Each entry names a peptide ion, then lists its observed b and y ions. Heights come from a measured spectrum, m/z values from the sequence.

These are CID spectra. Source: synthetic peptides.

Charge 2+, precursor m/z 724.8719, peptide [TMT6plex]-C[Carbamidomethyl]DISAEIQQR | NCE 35
303.178 = 20 "y2"
390.201 = 160 "b1"
431.236 = 50 "y3"
505.228 = 979 "b2"
544.320 = 569 "y4"
618.312 = 210 "b3"
673.363 = 80 "y5"
705.344 = 170 "b4"
744.400 = 100 "y6"
776.381 = 160 "b5"
831.432 = 340 "y7"
905.424 = 849 "b6"
944.516 = 999 "y8"
1018.508 = 330 "b7"
1059.543 = 260 "y9"
1146.566 = 190 "b8"
1274.625 = 110 "b9"

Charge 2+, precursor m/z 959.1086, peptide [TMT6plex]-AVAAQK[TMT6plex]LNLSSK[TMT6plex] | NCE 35
301.207 = 408 "b1"
376.276 = 828 "y1"
400.276 = 434 "b2"
463.308 = 657 "y2"
471.313 = 539 "b3"
514.337 = 250 "b6²⁺"
542.350 = 460 "b4"
550.340 = 999 "y3"
570.879 = 118 "b7²⁺"
624.408 = 105 "y7²⁺"
627.900 = 473 "b8²⁺"
663.424 = 460 "y4"
670.409 = 486 "b5"
684.442 = 223 "b9²⁺"
688.437 = 368 "y8²⁺"
723.956 = 552 "y9²⁺"
727.958 = 394 "b10²⁺"
759.474 = 802 "y10²⁺"
771.474 = 486 "b11²⁺"
777.467 = 789 "y5"
809.009 = 973 "y11²⁺"
890.551 = 946 "y6"
1027.666 = 973 "b6"
1140.750 = 920 "b7"
1247.809 = 631 "y7"
1254.793 = 920 "b8"
1367.877 = 868 "b9"
1375.867 = 421 "y8"
1446.904 = 789 "y9"
1454.910 = 447 "b10"
1517.942 = 920 "y10"
1541.942 = 460 "b11"
1617.010 = 276 "y11"

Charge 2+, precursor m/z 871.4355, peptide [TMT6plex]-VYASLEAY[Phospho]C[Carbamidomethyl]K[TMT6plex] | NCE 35
329.239 = 430 "b1"
376.276 = 609 "y1"
490.212 = 50 "y5²⁺"
492.302 = 539 "b2"
536.306 = 250 "y2"
546.754 = 80 "y6²⁺"
563.339 = 450 "b3"
590.270 = 50 "y7²⁺"
625.788 = 20 "y8²⁺"
650.371 = 519 "b4"
707.320 = 60 "y9²⁺"
763.455 = 450 "b5"
779.336 = 320 "y3"
850.373 = 999 "y4"
892.498 = 649 "b6"
963.535 = 290 "b7"
979.416 = 40 "y5"
1092.500 = 330 "y6"
1179.532 = 549 "y7"
1206.565 = 160 "b8"
1250.569 = 360 "y8"
1366.595 = 220 "b9"
1413.632 = 639 "y9"

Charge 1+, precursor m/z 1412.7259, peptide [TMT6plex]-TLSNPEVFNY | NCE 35
444.302 = 60 "b2"
531.334 = 100 "b3"
645.377 = 549 "b4"
742.430 = 50 "b5"
768.356 = 80 "y6"
871.472 = 699 "b6"
882.399 = 10 "y7"
969.431 = 30 "y8"
970.541 = 999 "b7"
1082.515 = 10 "y9"
1117.609 = 709 "b8"
1231.652 = 639 "b9"

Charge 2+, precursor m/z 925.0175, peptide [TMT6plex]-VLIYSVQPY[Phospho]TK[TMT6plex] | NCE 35
329.239 = 120 "b1"
376.276 = 70 "y1"
442.323 = 240 "b2"
477.323 = 40 "y2"
555.407 = 330 "b3"
718.470 = 250 "b4"
720.353 = 50 "y3"
805.502 = 220 "b5"
817.406 = 999 "y4"
904.570 = 200 "b6"
1032.629 = 619 "b7"
1044.533 = 100 "y6"
1131.565 = 200 "y7"
1294.628 = 210 "y8"
1372.712 = 10 "b9"
1407.712 = 70 "y9"
1520.796 = 70 "y10"

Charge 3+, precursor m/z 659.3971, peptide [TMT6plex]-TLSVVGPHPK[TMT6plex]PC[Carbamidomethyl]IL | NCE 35
331.218 = 30 "b1"
405.217 = 10 "y3"
444.302 = 40 "b2"
478.794 = 70 "y6²⁺"
502.269 = 270 "y4"
510.806 = 320 "b8²⁺"
531.334 = 140 "b3"
547.323 = 190 "y7²⁺"
559.332 = 40 "b9²⁺"
595.849 = 70 "y8²⁺"
624.360 = 160 "y9²⁺"
630.402 = 390 "b4"
673.894 = 60 "y10²⁺"
723.429 = 90 "y11²⁺"
729.471 = 420 "b5"
737.961 = 539 "b10²⁺"
766.945 = 50 "y12²⁺"
786.492 = 619 "b6"
823.487 = 70 "y13²⁺"
859.527 = 80 "y5"
866.503 = 20 "b12²⁺"
883.545 = 30 "b7"
956.580 = 999 "y6"
1020.604 = 140 "b8"
1093.639 = 30 "y7"
1190.692 = 20 "y8"
1247.713 = 20 "y9"

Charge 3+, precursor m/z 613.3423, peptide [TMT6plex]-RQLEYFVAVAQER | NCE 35
301.666 = 48 "y5²⁺"
378.732 = 380 "b4²⁺"
386.271 = 48 "b1"
432.220 = 48 "y3"
460.264 = 333 "b5²⁺"
503.257 = 380 "y4"
514.330 = 95 "b2"
533.798 = 951 "b6²⁺"
583.332 = 999 "b7²⁺"
602.326 = 428 "y5"
618.851 = 380 "b8²⁺"
668.385 = 333 "b9²⁺"
673.363 = 951 "y6"
703.903 = 190 "b10²⁺"
756.457 = 95 "b4"
767.933 = 190 "b11²⁺"
772.431 = 476 "y7"
832.454 = 285 "b12²⁺"
919.520 = 238 "b5"
1066.588 = 143 "b6"
1082.563 = 95 "y9"

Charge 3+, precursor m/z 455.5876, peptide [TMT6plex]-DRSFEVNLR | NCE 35
175.119 = 330 "y1"
251.161 = 300 "y4²⁺"
288.203 = 110 "y2"
294.669 = 110 "b3²⁺"
315.682 = 10 "y5²⁺"
345.197 = 509 "b1"
368.203 = 100 "b4²⁺"
402.246 = 320 "y3"
432.724 = 609 "b5²⁺"
482.258 = 230 "b6²⁺"
501.298 = 699 "b2"
510.783 = 819 "y8²⁺"
539.280 = 999 "b7²⁺"
588.330 = 30 "b3"
595.822 = 739 "b8²⁺"
630.357 = 270 "y5"
735.399 = 20 "b4"
777.425 = 120 "y6"
864.441 = 120 "b5"
963.510 = 10 "b6"
1077.553 = 50 "b7"